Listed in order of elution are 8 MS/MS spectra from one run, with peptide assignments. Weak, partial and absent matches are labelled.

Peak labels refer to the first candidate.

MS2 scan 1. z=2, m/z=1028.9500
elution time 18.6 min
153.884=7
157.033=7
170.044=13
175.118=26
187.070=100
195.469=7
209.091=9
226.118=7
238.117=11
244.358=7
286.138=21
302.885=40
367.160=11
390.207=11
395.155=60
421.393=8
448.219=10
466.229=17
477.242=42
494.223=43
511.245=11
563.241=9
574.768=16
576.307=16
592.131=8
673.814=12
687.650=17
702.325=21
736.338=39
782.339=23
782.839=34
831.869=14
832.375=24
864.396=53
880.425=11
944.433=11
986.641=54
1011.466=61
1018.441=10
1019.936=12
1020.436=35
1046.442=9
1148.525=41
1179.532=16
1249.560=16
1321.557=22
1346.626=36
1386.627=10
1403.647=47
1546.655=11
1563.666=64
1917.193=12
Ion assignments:
- 175.118: y_1
- 187.070: GE internal
- 209.091: b_2
- 238.117: a_3
- 286.138: GEV internal
- 367.160: a_4
- 390.207: y_3
- 395.155: b_4
- 466.229: a_5
- 477.242: y_4
- 494.223: b_5
- 574.768: y_9++
- 576.307: y_5
- 673.814: y_11++
- 702.325: y_12++
- 736.338: y_6
- 782.339: y_13++
- 782.839: y_13++ M+1
- 831.869: y_14++
- 832.375: y_14++ M+1
- 864.396: y_7
- 1011.466: y_8
- 1018.441: a_10
- 1019.936: p-H2O++
- 1020.436: p-NH3++
- 1046.442: b_10
- 1148.525: y_9
- 1249.560: y_10
- 1321.557: b_12
- 1346.626: y_11
- 1386.627: y_12-NH3
- 1403.647: y_12
- 1546.655: y_13-NH3
- 1563.666: y_13
ID: [Gln->pyro-Glu]-QPGEVC[Carbamidomethyl]GPTHFQC[Carbamidomethyl]VSTNR (firm)

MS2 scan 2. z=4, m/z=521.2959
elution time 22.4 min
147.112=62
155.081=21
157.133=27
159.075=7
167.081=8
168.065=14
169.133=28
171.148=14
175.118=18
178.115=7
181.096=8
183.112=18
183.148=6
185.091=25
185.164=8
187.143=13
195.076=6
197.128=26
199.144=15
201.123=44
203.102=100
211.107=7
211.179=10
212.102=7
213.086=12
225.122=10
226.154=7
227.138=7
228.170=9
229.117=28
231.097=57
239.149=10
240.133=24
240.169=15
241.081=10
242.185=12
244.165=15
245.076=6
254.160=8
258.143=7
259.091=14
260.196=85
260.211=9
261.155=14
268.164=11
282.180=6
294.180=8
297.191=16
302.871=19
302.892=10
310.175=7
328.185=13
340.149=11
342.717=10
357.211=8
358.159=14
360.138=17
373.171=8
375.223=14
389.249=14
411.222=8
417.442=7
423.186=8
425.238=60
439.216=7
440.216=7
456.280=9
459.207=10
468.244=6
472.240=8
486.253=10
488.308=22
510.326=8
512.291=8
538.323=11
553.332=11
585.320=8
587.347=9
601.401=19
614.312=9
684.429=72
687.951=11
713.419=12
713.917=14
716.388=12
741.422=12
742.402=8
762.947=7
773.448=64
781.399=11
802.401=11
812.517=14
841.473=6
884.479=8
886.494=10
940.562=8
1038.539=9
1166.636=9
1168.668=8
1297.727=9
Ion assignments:
- 147.112: y_1
- 203.102: a_2
- 213.086: b_2-H2O
- 231.097: b_2
- 242.185: y_2-H2O
- 260.196: y_2
- 310.175: EVV-H2O internal
- 328.185: EVV internal
- 340.149: EEV-H2O internal
- 342.717: y_6++
- 357.211: y_3-H2O
- 358.159: EEV internal
- 360.138: b_3
- 373.171: KED internal
- 375.223: y_3
- 425.238: PVLD internal
- 456.280: VVKE internal
- 459.207: b_4
- 472.240: VKED internal
- 486.253: KEDL internal
- 488.308: y_4
- 538.323: PVLDL internal
- 684.429: y_6
- 713.419: y_12++
- 713.917: y_12++ M+1
- 762.947: y_13++
- 812.517: y_7
- 1297.727: y_11
ID: TEEVVVKEDLQKPVLDLK (firm)

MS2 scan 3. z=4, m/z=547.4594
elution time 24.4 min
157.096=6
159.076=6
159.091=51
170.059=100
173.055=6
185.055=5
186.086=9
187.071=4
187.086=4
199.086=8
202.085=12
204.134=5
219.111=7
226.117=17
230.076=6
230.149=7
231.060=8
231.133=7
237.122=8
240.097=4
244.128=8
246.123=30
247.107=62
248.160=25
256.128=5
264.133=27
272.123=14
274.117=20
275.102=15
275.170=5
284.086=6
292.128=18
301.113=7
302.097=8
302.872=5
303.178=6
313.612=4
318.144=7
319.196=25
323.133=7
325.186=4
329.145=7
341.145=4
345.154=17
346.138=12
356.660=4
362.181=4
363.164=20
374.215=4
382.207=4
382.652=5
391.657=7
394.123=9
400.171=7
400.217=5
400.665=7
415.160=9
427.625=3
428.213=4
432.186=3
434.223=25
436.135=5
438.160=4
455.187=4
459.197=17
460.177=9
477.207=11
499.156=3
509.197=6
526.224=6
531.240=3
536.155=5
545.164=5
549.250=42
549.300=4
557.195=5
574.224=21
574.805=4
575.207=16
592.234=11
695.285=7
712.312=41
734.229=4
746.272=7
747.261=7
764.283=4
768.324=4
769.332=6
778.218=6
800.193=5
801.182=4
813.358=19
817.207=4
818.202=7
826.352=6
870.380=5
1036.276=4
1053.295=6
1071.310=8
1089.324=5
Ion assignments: -
ID: no peptide assigned

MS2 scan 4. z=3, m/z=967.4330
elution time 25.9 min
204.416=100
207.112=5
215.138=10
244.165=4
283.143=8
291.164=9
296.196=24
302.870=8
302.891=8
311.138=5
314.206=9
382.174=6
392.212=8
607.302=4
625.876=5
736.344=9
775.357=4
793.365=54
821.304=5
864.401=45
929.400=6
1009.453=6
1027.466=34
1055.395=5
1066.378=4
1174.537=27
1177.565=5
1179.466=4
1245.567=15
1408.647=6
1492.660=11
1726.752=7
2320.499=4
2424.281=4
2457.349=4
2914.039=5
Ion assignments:
- 215.138: b_2
- 283.143: FY-CO internal
- 291.164: y_3
- 296.196: b_3-H2O
- 311.138: FY internal
- 314.206: b_3
- 382.174: YAF internal
- 392.212: y_4
- 607.302: y_6
- 736.344: y_7
- 775.357: y_8-H2O
- 793.365: y_8
- 864.401: y_9
- 1009.453: y_10-H2O
- 1027.466: y_10
- 1174.537: y_11
- 1245.567: y_12
- 1492.660: b_13
- 1726.752: b_15
ID: LTVLNM[Oxidation]MKDDEGEYAFYAGENTTSGK (tentative) or LTVLNMM[Oxidation]KDDEGEYAFYAGENTTSGK (tentative)

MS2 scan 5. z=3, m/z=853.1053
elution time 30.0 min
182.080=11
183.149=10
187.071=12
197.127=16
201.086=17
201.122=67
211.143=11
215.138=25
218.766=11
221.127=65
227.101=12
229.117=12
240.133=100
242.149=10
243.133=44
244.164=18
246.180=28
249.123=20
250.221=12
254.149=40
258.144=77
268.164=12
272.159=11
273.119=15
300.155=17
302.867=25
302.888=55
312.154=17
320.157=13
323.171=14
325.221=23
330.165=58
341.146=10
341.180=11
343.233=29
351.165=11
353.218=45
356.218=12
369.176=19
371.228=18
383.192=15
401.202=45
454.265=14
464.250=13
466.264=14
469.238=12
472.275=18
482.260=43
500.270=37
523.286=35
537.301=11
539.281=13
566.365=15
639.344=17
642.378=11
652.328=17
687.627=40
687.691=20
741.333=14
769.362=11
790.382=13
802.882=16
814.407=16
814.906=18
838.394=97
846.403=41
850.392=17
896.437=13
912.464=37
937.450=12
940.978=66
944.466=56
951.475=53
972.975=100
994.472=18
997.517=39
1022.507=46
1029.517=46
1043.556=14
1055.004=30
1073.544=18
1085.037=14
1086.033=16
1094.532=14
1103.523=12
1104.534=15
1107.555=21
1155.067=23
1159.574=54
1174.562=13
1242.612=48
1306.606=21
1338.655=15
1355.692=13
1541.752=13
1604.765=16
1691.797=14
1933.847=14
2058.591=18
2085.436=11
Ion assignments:
- 240.133: b_3-H2O
- 242.149: AIG internal
- 246.180: y_2
- 254.149: GPV internal
- 258.144: b_3
- 268.164: IGP internal
- 272.159: ASI internal
- 273.119: SGQ internal
- 300.155: EIG internal
- 312.154: SIE-H2O internal
- 320.157: GYV internal
- 330.165: SIE internal
- 341.180: GPVS internal
- 343.233: a_4
- 353.218: b_4-H2O
- 356.218: IEI internal
- 371.228: b_4
- 401.202: ASIE internal
- 466.264: y_4
- 469.238: PVSGQ internal
- 472.275: a_5
- 482.260: b_5-H2O
- 500.270: b_5
- 523.286: y_5
- 652.328: y_6
- 802.882: y_15++
- 814.407: y_16-CH4SO++
- 814.906: y_16-CH4SO++ M+1
- 838.394: y_8
- 846.403: y_16++
- 912.464: y_18-CH4SO++
- 940.978: y_19-CH4SO++
- 944.466: y_18++
- 951.475: y_9
- 972.975: y_19++
- 997.517: y_20-CH4SO++
- 1022.507: y_10
- 1029.517: y_20++
- 1085.037: y_21-H2O++
- 1159.574: y_11
- 1242.612: y_12-CH4SO
- 1306.606: y_12
- 1355.692: y_13-CH4SO
- 1604.765: y_15
- 1691.797: y_16
ID: VASIEIGPVSGQIM[Oxidation]HAIGEEGGYVK (firm)

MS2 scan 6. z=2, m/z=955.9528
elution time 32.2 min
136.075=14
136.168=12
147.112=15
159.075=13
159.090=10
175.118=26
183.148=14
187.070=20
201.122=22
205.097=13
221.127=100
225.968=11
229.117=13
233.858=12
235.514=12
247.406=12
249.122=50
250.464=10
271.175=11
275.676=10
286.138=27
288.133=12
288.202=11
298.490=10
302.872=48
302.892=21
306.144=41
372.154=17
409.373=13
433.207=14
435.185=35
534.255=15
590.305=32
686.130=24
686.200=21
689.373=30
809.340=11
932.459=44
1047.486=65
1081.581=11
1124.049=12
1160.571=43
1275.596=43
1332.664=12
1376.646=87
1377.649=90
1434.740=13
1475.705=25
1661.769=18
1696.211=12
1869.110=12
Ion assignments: -
ID: none found

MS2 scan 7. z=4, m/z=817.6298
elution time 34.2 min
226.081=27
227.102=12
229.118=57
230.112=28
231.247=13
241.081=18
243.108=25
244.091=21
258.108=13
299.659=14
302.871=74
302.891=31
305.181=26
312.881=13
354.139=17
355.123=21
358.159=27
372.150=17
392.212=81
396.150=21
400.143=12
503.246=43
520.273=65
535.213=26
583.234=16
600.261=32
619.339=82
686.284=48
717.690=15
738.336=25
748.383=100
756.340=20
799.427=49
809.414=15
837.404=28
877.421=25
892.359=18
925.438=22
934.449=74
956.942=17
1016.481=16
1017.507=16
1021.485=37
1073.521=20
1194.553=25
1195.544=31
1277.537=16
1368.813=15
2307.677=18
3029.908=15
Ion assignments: -
ID: none found

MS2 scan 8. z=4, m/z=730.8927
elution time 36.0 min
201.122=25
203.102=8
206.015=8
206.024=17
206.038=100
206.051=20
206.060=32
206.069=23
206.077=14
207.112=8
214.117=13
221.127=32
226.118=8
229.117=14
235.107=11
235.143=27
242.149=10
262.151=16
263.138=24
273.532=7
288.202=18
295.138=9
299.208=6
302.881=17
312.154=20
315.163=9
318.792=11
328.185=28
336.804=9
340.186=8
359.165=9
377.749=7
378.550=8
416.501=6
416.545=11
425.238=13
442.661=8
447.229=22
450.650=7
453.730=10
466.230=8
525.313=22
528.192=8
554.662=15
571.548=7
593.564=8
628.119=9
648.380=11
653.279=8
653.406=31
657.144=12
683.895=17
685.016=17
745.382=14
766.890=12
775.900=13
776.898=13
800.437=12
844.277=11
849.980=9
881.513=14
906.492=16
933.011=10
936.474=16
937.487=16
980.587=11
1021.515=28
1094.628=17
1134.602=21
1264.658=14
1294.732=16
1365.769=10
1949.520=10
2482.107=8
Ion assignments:
- 235.143: a_2
- 263.138: b_2
- 525.313: y_5
- 653.406: y_6
- 745.382: b_7-H2O
- 800.437: y_15++
- 849.980: y_16++
- 881.513: y_8
- 980.587: y_9
- 1094.628: y_10
- 1264.658: y_25-NH3++
- 1294.732: y_12
- 1365.769: y_13
ID: YVITATNPAGSFVAYATVNVLDKPGPVR (good)

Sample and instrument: The sample comes from Mus musculus. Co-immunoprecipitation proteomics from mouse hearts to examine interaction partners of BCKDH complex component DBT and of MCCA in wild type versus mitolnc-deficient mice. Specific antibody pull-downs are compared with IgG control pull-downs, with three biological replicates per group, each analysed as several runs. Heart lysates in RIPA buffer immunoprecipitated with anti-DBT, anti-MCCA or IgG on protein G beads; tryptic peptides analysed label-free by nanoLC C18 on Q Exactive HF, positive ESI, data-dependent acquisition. Cleavage enzyme: trypsin. The technique used to fragment the peptides was HCD.